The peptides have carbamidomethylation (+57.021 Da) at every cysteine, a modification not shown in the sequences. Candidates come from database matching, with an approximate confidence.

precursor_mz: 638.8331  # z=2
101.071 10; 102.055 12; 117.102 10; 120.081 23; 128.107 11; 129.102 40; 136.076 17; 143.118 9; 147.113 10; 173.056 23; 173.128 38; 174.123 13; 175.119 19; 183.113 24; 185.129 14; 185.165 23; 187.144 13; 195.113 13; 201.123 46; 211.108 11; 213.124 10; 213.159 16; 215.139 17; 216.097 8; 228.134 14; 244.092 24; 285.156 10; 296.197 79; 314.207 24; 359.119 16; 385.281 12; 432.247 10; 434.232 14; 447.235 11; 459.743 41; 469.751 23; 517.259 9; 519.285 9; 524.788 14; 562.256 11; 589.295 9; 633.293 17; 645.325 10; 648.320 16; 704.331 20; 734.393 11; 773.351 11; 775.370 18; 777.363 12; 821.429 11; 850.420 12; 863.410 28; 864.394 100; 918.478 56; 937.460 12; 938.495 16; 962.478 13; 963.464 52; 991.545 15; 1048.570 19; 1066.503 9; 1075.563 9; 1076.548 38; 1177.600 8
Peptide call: VTLVSESEGLN(deam)K
ID confidence: 95%
Modifications: deamidation on N11; Chemical formula: C54H93N13O22; Precursor mass error: -3.3 ppm; Share of listed intensity explained: 41%; Cleavages seen: 8 of 11; Residues the ladder does not order: S7-E8, G9-N11
Fragment annotation:
* 864.394 = y8
* 296.197 = b3-H2O
* 963.464 = y9
* 201.123 = b2
* 129.102 = y1-H2O
* 1076.548 = y10
* 173.128 = a2
* 183.113 = b2-H2O
* 314.207 = b3
* 648.320 = y6
* 102.055 = imm. E
* 777.363 = y7
* 147.113 = y1
* 432.247 = y4
* 589.295 = y11++
* 1177.600 = y11

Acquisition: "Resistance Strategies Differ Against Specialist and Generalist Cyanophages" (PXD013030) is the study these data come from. Proteins were digested with trypsin. Note that the data were acquired on Q Exactive with HCD fragmentation.